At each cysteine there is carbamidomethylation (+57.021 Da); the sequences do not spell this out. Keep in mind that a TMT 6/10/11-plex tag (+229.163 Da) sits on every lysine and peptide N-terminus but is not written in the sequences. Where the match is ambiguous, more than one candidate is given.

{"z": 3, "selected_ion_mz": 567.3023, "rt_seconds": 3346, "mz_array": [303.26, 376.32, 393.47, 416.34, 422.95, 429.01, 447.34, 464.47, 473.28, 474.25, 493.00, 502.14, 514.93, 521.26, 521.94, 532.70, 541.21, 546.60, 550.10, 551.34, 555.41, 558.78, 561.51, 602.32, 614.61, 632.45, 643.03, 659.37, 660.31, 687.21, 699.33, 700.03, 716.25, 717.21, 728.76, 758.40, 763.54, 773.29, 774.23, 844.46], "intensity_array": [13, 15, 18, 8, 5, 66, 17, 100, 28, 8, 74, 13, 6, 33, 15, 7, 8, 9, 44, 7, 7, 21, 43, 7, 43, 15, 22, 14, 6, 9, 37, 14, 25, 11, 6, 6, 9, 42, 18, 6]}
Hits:
#1 AEAAAAAAAGGGEGLQR (confident, 99%)
Modifications: only the fixed ones
Monoisotopic mass: 1698.8852 Da
Matched intensity: 77%
Species: Mus musculus
What each peak is: y(2) at 303.26; y(3) at 416.34; y(9) 2+ at 422.95; b(8) 2+ at 429.01; b(9) 2+ at 464.47; y(4) at 473.28; y(4) 13C at 474.25; b(10) 2+ at 493.00; b(11) 2+ at 521.26; b(12) 2+ at 550.10; precursor-H2O 3+ at 561.51; y(5) at 602.32; b(13) 2+ at 614.61; b(14) 2+ at 643.03; y(6) at 659.37; y(6) 13C at 660.31; b(15) 2+ at 699.33; y(7) at 716.25; y(7) 13C at 717.21; b(16) 2+ at 763.54; y(8) at 773.29; y(8) 13C at 774.23; y(9) at 844.46

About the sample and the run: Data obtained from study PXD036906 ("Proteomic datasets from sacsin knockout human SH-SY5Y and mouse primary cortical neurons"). This sample is of Mus musculus origin. Protease for the digest: trypsin. Fragmentation was carried out by CID. Fragments were measured at unit resolution, so match them within 0.5 m/z.